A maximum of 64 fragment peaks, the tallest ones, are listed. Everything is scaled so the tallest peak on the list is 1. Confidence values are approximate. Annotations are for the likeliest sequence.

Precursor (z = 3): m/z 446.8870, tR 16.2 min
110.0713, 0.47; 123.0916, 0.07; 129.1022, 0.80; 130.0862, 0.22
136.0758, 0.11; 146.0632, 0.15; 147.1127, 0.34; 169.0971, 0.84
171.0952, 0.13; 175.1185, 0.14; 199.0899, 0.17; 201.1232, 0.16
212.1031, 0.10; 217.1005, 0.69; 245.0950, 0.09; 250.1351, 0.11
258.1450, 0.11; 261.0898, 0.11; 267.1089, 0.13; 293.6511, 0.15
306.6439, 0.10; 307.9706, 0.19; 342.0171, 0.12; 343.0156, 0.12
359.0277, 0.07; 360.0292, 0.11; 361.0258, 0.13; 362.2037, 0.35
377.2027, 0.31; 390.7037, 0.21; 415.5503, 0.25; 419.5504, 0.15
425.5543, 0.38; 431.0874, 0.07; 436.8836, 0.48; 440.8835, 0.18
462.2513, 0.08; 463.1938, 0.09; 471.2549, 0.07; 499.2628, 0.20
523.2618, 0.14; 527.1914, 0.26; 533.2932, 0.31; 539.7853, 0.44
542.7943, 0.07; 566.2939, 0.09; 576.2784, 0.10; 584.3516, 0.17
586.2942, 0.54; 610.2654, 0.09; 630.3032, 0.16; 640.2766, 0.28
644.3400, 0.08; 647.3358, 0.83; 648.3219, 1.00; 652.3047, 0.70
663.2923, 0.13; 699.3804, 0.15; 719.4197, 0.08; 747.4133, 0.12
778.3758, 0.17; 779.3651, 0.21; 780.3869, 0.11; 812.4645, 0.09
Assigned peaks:
110.0713 → H immonium
129.1022 → y(1)-H2O+
130.0862 → y(1)-NH3+
147.1127 → y(1)+
250.1351 → y(5)++
261.0898 → b(2)+
293.6511 → y(6)++
362.2037 → y(4)+
425.5543 → prec-CH4SO+++
440.8835 → prec-H2O+++
462.2513 → y(9)-H2O++
463.1938 → b(4)-CH4SO+
471.2549 → y(9)++
499.2628 → y(5)+
527.1914 → b(4)+
539.7853 → y(10)++
576.2784 → b(5)-CH4SO+
586.2942 → y(6)+
640.2766 → b(5)+
699.3804 → y(7)+
812.4645 → y(8)+
Potential peptides:
  (+26)-SM(ox)HELISHGGTK	80%
  anything else	20%

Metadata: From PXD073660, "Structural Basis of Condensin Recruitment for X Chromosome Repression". Taxon: Caenorhabditis elegans. Sample conditions: treatment: BS3 cross-linking; dose: 0.5 mM BS3; extract: in-gel trypsin digest of cross-linked bands. Proteins were subjected to digestion with trypsin. What were the spectra measured on? Orbitrap Ascend.